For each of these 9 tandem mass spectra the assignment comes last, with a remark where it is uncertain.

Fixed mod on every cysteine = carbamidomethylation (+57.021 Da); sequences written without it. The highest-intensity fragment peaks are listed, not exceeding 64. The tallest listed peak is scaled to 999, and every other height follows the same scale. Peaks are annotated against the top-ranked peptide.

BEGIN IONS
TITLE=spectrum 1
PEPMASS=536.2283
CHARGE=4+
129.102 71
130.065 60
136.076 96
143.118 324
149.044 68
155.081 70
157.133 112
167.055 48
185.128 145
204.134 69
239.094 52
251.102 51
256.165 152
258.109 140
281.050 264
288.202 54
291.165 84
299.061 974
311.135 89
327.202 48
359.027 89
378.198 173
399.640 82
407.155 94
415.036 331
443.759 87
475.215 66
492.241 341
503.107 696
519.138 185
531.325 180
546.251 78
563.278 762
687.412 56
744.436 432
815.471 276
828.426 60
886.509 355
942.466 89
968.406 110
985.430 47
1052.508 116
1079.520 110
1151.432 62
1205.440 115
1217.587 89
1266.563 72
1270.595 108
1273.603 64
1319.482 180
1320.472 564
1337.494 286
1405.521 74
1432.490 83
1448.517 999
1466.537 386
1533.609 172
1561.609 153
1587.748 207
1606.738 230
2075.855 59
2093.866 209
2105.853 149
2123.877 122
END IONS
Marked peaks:
* 204.134 = y2 +GK
* 291.165 = y3 +S
* 378.198 = y4 +S
* 492.241 = y5 +N
* 563.278 = y6 +A
* 1151.432 = b9
* 1337.494 = b11 +AD
* 1466.537 = b12 +E
* 129.102 = y1-18
* 475.215 = y5-17
* 546.251 = y6-17
* 311.135 = b3-17
* 1205.440 = b10-17
* 1319.482 = b11-18
* 1320.472 = b11-17
* 1448.517 = b12-18
* 1561.609 = b13-18
Leading candidate: QAQQERDELADEIANSSGK plus an iron(III) ion in place of three protons (+52.911 Da), site not determined, probability 0.40 / anything else, probability 0.60
Observed mass: 2140.884 Da

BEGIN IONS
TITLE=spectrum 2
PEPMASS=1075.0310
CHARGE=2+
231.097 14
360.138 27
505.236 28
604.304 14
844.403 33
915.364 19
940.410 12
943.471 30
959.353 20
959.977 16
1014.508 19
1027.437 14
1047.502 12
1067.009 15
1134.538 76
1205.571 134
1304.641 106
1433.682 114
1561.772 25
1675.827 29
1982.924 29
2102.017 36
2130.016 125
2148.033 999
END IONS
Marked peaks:
* 1561.772 = y14
* 1675.827 = y15 +N
* 231.097 = b2 +TE
* 360.138 = b3 +E
Leading candidate: TEELNREVATNTEALQSSR with an M+1 precursor, probability 0.60 / anything else, probability 0.40
Observed mass: 2148.047 Da (M+1 peak)

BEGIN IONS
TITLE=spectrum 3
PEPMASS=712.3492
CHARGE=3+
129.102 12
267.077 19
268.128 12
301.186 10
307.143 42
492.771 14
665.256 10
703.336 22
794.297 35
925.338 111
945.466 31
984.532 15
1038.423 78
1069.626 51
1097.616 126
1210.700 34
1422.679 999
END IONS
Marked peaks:
* 307.143 = y2 +CK
* 665.256 = y5 +DQN[+0.9840]
* 794.297 = y6 +E
* 925.338 = y7 +M
* 1038.423 = y8 +I
* 984.532 = b8
* 492.771 = b8^2
* 1097.616 = b9 +I
* 1210.700 = b10 +I
* 129.102 = y1-18
* 1069.626 = a9
Leading candidate: LKKLEEDQIIMEDQN[+0.9840]CK, probability 0.70 / LKKLEEDQIIMEDQ[+0.9840]NCK, probability 0.20
Same sequence; the site is what is uncertain.
Protein match: Myosin-9 (Myh9, Q8VDD5)
Species: Mus musculus
Observed mass: 2134.026 Da

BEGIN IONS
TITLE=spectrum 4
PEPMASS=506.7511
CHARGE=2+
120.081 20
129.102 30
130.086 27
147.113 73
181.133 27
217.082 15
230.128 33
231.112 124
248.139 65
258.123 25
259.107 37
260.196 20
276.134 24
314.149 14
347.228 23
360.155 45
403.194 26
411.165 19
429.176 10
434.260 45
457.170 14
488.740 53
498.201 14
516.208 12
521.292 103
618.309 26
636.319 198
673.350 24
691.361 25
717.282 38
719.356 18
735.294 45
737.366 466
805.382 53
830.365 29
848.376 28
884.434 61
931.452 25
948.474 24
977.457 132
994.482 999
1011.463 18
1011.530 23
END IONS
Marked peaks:
* 147.113 = y1 +K
* 260.196 = y2 +I
* 347.228 = y3 +S
* 434.260 = y4 +S
* 521.292 = y5 +S
* 636.319 = y6 +S[+27.9949]
* 737.366 = y7 +T
* 884.434 = y8 +F
* 276.134 = b2 +QF
* 129.102 = y1-18
* 130.086 = y1-17
* 618.309 = y6-18
* 719.356 = y7-18
* 258.123 = b2-18
* 259.107 = b2-17
* 360.155 = b3-17
* 735.294 = b7-18
* 848.376 = b8-18
* 248.139 = a2
* 217.082 = internal-TS[+27.9949]
* 120.081 = imm F
Leading candidate: QFTS[+27.9949]SSSIK, probability 0.90
Formula: C43H69N11O17
Intensity explained: 45%
Observed mass: 1011.488 Da

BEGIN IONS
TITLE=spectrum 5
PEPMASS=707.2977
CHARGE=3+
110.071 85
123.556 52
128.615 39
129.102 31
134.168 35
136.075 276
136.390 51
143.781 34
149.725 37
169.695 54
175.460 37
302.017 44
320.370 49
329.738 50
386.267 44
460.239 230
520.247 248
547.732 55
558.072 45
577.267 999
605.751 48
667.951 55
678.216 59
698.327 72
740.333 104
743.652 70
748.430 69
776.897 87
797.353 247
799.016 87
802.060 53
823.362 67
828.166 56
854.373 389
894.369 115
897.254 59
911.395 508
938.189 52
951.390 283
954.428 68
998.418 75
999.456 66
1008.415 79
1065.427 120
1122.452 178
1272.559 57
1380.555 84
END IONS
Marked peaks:
* 520.247 = y6
* 577.267 = y7 +G
* 740.333 = y8 +Y
* 797.353 = y9 +G
* 854.373 = y10 +G
* 911.395 = y11 +G
* 998.418 = y12 +S
* 894.369 = b10
* 951.390 = b11 +G
* 1008.415 = b12 +G
* 1065.427 = b13 +G
* 1122.452 = b14 +G
* 1380.555 = b18
* 547.732 = y14-18^2
* 136.075 = imm Y
Leading candidate: GSRGGS[+27.9949]GGSYGGGGSGGGYGGGSGSR, probability 0.10 / GSRGGSGGS[+27.9949]YGGGGSGGGYGGGSGSR, probability 0.10 / GS[+27.9949]RGGSGGSYGGGGSGGGYGGGSGSR, probability 0.10 / anything else, probability 0.70
Same sequence; the site is what is uncertain.
Observed mass: 2118.871 Da

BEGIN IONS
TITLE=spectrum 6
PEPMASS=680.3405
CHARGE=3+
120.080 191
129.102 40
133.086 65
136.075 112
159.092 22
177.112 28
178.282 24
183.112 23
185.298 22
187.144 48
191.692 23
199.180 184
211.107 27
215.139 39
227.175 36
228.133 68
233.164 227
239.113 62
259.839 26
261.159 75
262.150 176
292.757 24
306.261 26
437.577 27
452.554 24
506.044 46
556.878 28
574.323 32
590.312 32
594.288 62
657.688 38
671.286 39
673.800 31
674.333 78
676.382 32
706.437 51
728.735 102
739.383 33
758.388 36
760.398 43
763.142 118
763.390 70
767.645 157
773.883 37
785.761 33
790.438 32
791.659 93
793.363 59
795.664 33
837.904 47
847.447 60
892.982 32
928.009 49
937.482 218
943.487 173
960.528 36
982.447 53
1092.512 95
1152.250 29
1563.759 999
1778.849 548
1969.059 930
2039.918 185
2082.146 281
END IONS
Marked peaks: none
Leading candidate: unidentified
Observed mass: 2038.000 Da

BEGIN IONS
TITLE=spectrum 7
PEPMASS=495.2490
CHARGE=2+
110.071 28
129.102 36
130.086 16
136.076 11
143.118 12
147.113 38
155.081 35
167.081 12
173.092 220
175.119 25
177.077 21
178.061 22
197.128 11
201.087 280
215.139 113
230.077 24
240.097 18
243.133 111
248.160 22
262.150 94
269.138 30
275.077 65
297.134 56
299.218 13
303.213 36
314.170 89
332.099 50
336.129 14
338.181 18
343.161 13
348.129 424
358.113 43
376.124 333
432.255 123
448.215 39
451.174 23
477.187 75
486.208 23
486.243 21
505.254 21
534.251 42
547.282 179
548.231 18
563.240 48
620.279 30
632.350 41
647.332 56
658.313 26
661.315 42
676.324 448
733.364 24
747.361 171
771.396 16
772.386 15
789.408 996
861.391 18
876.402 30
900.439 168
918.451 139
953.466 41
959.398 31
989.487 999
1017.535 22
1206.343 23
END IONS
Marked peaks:
* 147.113 = y1 +K
* 303.213 = y2 +R
* 432.255 = y3 +E
* 547.282 = y4 +D
* 676.324 = y5 +E
* 789.408 = y6 +L
* 918.451 = y7 +E
* 201.087 = b2 +AE
* 314.170 = b3 +L
* 129.102 = y1-18
* 130.086 = y1-17
* 658.313 = y5-18
* 771.396 = y6-18
* 772.386 = y6-17
* 900.439 = y7-18
* 173.092 = a2
* 486.243 = precursor-18^2
* 989.487 = precursor
* 215.139 = internal-EL-28
* 243.133 = internal-EL
Leading candidate: AELEDERK, probability 0.99
Formula: C40H68N12O17
Intensity explained: 65%
Observed mass: 988.483 Da

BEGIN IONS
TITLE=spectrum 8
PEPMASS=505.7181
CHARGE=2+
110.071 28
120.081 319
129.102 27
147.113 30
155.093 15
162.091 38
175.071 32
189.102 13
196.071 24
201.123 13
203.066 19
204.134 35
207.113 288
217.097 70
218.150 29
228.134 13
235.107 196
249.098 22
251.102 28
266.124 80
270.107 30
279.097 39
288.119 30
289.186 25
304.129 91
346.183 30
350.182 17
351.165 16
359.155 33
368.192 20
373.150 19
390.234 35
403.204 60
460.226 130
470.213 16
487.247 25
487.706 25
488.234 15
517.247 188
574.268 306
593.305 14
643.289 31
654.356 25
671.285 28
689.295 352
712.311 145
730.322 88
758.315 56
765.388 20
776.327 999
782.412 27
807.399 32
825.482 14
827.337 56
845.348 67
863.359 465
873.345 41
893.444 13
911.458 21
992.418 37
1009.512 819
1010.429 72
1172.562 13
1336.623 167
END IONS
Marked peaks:
* 346.183 = y4
* 403.204 = y5 +G
* 460.226 = y6 +G
* 517.247 = y7 +G
* 574.268 = y8 +G
* 689.295 = y9 +S[+27.9949]
* 776.327 = y10 +S
* 863.359 = y11 +S
* 235.107 = b2 +FS
* 671.285 = y9-18
* 758.315 = y10-18
* 845.348 = y11-18
* 217.097 = b2-18
* 304.129 = b3-18
* 207.113 = a2
* 1010.429 = precursor
* 175.071 = internal-SS
* 203.066 = internal-SS[+27.9949]
* 120.081 = imm F
Leading candidate: FSSS[+27.9949]GGGGGGGR, probability 0.90
Formula: C39H59N15O17
Intensity explained: 62%
Protein match: Keratin, type I cytoskeletal 9 (KRT9, P35527)
Species: Homo sapiens
Observed mass: 1009.422 Da

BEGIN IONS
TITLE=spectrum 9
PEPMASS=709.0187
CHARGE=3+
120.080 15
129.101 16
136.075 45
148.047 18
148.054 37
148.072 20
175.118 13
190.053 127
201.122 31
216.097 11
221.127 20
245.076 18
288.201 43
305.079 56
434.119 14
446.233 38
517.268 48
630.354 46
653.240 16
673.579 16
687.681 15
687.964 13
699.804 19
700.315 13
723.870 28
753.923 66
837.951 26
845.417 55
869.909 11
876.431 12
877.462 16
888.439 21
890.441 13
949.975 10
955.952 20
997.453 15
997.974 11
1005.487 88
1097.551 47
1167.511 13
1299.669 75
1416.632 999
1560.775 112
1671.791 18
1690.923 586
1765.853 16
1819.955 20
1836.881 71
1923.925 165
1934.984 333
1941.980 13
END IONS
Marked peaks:
* 175.118 = y1 +R
* 1299.669 = y12
* 723.870 = y13^2 +F
* 1560.775 = y14 +N
* 845.417 = y15^2 +E
* 1836.881 = y16 +F
* 1923.925 = y17 +S
* 201.122 = b2 +IS
* 1671.791 = y15-18
* 997.453 = y18-17^2
* 120.080 = imm F
Leading candidate: ISSFENFGSSQLPDRGVQR with an M+1 precursor, probability 0.85 / anything else, probability 0.15
Formula: C91H142N28O31
Intensity explained: 17%
Protein match: Pro-interleukin-16 (Il16, O54824)
Species: Mus musculus
Observed mass: 2124.034 Da (M+1 peak)

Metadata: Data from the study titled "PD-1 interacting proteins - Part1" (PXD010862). Species: Mus musculus. The study identifies proteins interacting with the coinhibitory receptor PD-1 in primary mouse CD4+ effector T cells by affinity purification of endogenously Twin-Strep-tagged PD-1 followed by mass spectrometry. Cells from PD-1-OST knock-in mice and from wild-type control mice were left unstimulated or treated with pervanadate for 2, 5 or 15 min, in three independent biological replicates. Short-term expanded CD4+ T cells were lysed in n-dodecyl-β-maltoside buffer. Affinity purification was on Strep-Tactin beads with D-biotin elution, then tryptic digestion. Analysis was on an Orbitrap Fusion Lumos using DDA HCD for the spectral library and SWATH-MS for quantification. Digestion of the proteins employed trypsin. MS used: Orbitrap Fusion Lumos. Charge deconvolution was applied to those fragments whose charge was readable.